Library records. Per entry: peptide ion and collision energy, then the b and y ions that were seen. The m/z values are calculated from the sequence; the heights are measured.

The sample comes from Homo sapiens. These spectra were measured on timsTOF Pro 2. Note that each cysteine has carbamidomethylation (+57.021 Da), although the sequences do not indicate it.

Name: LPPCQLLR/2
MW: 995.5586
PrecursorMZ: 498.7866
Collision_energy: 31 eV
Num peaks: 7
288.203 97 y2
401.287 100 y3
529.346 91 y4
689.376 59 y5
709.370 87 b6
786.429 86 y6
883.482 56 y7

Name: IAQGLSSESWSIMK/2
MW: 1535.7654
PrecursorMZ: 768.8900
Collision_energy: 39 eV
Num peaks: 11
370.208 49 b4
391.237 100 y3
664.349 5 y5
751.381 14 y6
873.431 36 b9
880.423 38 y7
967.455 55 y8
1054.487 41 y9
1167.571 54 y10
1224.593 62 y11
1352.651 43 y12

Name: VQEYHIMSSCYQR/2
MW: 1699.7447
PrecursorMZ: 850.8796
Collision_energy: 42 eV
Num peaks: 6
520.240 90 b4
626.271 66 y4
657.299 60 b5
713.304 60 y5
770.383 100 b6
800.336 85 y6

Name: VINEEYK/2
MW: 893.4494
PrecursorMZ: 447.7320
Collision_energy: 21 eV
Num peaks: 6
439.219 5 y3
456.245 12 b4
568.261 15 y4
585.288 11 b5
682.304 100 y5
795.388 47 y6

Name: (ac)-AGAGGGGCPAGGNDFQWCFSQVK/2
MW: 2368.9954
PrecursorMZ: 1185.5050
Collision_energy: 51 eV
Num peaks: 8
356.156 53 b5
413.178 77 b6
461.272 59 y4
470.199 44 b7
608.340 100 y5
630.230 99 b8
954.450 26 y7
1082.509 32 y8

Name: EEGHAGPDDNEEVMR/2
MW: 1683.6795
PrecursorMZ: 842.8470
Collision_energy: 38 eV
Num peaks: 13
405.228 36 y3
453.173 13 b4
524.210 100 b5
534.270 32 y4
581.231 56 b6
777.356 15 y6
793.311 42 b8
892.383 36 y7
908.338 19 b9
1104.463 48 y9
1151.424 21 b11
1161.484 31 y10
1232.521 28 y11

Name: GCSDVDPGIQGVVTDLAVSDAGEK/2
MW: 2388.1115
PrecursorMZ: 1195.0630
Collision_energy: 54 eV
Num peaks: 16
404.214 43 y4
420.118 57 b4
519.187 40 b5
606.273 100 y6
634.214 88 b6
705.341 72 y7
776.378 55 y8
889.463 34 y9
901.372 52 b9
1004.490 40 y10
1029.431 33 b10
1105.537 20 y11
1185.521 75 b12
1204.606 31 y12
1284.589 12 b13
1360.695 91 y14

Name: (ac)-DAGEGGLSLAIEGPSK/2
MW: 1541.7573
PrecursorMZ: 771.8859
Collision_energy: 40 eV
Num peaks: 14
331.198 100 y3
388.219 39 y4
415.146 85 b4
517.262 82 y5
630.346 44 y6
701.383 52 y7
814.467 29 y8
901.499 64 y9
1014.583 42 y10
1026.510 66 b11
1071.604 58 y11
1128.626 94 y12
1257.668 56 y13
1314.690 44 y14

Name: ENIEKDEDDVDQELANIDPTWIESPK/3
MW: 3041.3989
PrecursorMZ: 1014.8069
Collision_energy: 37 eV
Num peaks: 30
331.198 10 y3
357.177 100 b3
460.240 35 y4
487.209 32 b8++
573.324 25 y5
594.257 22 b10++
651.770 43 b11++
685.851 53 y12++
715.799 30 b12++
729.341 13 b6
742.393 78 y13++
759.404 27 y6
780.321 45 b13++
836.863 60 b14++
858.384 17 b7
870.944 36 y15++
872.381 27 b15++
929.403 28 b16++
957.504 51 y8
973.411 27 b8
977.991 5 y17++
985.945 97 b17++
1043.458 31 b18++
1072.531 60 y9
1185.615 27 y10
1187.506 32 b10
1235.548 18 b21++
1299.658 31 y11
1343.622 21 y23++
1370.695 42 y12

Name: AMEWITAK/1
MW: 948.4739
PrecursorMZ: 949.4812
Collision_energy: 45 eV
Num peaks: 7
332.127 100 b3
518.207 97 b4
618.361 95 y5
631.291 55 b5
732.339 87 b6
803.376 30 b7
878.444 25 y7

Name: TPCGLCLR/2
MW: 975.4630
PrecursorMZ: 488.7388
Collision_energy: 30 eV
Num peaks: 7
288.203 54 y2
416.160 35 b4
448.234 71 y3
561.318 52 y4
618.339 64 y5
778.370 100 y6
875.423 14 y7

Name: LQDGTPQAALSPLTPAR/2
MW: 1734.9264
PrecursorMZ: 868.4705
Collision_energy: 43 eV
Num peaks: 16
343.209 93 y3
357.177 24 b3
444.257 99 y4
515.246 72 b5
612.299 24 b6
654.393 66 y6
741.425 100 y7
811.394 77 b8
854.509 78 y8
882.432 69 b9
925.547 61 y9
996.584 44 y10
1082.548 65 b11
1221.695 30 y12
1322.743 34 y13
1494.791 65 y15

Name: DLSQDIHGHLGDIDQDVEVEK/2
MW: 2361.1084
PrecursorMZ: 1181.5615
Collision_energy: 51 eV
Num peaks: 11
375.224 96 y3
559.236 62 b5
603.335 60 y5
672.320 71 b6
718.362 43 y6
809.379 100 b7
1003.459 58 b9
1116.543 72 b10
1173.565 58 b11
1246.580 47 y11
1496.723 34 y13

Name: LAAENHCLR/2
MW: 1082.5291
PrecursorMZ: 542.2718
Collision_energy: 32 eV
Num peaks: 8
448.234 79 y3
499.251 66 b5
636.310 41 b6
699.336 22 y5
796.341 41 b7
828.378 49 y6
899.415 78 y7
970.452 100 y8